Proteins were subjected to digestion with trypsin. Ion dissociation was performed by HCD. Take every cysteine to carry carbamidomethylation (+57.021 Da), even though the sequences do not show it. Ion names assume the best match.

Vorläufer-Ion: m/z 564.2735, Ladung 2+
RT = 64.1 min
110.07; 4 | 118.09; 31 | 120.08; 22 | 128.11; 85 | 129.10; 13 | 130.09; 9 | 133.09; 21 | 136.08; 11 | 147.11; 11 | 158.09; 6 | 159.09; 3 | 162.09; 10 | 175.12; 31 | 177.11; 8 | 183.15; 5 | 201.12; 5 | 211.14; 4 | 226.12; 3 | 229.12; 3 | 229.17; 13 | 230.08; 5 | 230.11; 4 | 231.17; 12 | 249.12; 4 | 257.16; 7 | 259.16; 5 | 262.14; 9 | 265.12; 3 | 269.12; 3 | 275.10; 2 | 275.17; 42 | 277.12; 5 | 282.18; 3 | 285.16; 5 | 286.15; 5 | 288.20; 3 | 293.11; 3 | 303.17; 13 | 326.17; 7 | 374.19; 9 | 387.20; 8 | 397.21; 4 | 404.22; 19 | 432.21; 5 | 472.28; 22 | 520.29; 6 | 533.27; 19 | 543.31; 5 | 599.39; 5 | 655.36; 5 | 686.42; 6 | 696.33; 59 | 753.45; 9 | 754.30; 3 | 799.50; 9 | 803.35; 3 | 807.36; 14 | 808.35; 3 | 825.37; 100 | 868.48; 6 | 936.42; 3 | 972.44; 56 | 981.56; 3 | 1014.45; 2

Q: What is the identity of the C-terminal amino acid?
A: R, that is, arginine.

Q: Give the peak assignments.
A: [(175.12, "y1"), (404.22, "y3"), (533.27, "y4"), (696.33, "y5"), (972.44, "y7"), (303.17, "b2"), (432.21, "b3"), (825.37, "b6"), (158.09, "y1-17"), (286.15, "y2-17"), (387.20, "y3-17"), (808.35, "y6-17"), (285.16, "b2-18"), (807.36, "b6-18"), (128.11, "a1"), (275.17, "a2"), (230.11, "int. TQ"), (249.12, "int. FE-28"), (265.12, "int. EY-28"), (275.10, "int. EY-18"), (277.12, "int. FE"), (293.11, "int. EY"), (120.08, "imm. F"), (136.08, "imm. Y")]

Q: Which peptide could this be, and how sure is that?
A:
1. (ac)-IFEYETQR 99%

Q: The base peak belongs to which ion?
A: The peak at m/z 825.37 belongs to b6, i.e. the first 6 residues (IFEYET), charge 1+.

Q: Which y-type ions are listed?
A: y1, y3, y4, y5 and y7.

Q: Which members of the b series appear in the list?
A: b2, b3 and b6.